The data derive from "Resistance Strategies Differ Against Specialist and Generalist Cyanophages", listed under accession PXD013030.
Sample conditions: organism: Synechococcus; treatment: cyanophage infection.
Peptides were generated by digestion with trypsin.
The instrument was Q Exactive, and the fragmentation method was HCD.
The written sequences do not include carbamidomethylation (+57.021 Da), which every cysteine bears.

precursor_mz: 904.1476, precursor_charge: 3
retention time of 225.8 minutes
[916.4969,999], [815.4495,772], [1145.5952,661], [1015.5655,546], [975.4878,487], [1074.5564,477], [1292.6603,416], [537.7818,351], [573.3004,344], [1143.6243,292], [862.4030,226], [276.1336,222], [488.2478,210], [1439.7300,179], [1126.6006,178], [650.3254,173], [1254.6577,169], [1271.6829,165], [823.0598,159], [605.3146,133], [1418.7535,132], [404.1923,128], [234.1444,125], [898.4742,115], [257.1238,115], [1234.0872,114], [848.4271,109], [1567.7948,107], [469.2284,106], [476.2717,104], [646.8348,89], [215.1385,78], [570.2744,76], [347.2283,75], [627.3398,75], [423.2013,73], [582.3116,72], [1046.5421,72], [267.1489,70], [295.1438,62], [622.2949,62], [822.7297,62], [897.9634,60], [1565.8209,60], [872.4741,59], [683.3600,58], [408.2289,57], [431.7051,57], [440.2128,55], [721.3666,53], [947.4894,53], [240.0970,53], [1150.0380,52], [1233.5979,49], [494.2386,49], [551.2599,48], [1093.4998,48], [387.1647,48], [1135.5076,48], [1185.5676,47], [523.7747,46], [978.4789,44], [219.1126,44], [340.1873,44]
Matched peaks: int(AF) at 219.1126, y2+ at 234.1444, int(QQ) at 257.1238, int(FF-CO) at 267.1489, int(FQ) at 276.1336, int(FF) at 295.1438, int(PIE) at 340.1873, y3+ at 347.2283, int(FQQ) at 404.1923, y7++ at 408.2289, int(FFQ) at 423.2013, b8++ at 431.7051, int(NPDL) at 440.2128, int(PIEE) at 469.2284, y4+ at 476.2717, b9++ at 488.2478, int(AFFQ) at 494.2386, b10++ at 537.7818, int(FFQQ) at 551.2599, b11++ at 573.3004, int(PIEEI) at 582.3116, y5+ at 605.3146, y11-H2O++ at 627.3398, b12++ at 646.8348, b6+ at 650.3254, y7+ at 815.4495, b15++ at 848.4271, b8+ at 862.4030, b16++ at 897.9634, y8+ at 916.4969, a9+ at 947.4894, b9+ at 975.4878, y9+ at 1015.5655, b10+ at 1074.5564, y10-NH3+ at 1126.6006, y10+ at 1143.6243, b11+ at 1145.5952, y11-NH3+ at 1254.6577, y11+ at 1271.6829, b12+ at 1292.6603, y12+ at 1418.7535, b13+ at 1439.7300, y13+ at 1565.8209, b14+ at 1567.7948
Shortlist:
* ALVHDNPDLVAFFQQVTPIEEISK - probable
Mods: none
Molecular formula: C124H192N30O38
Backbone bonds with an ion: 15 of 23
Measured neutral mass: 2709.421 Da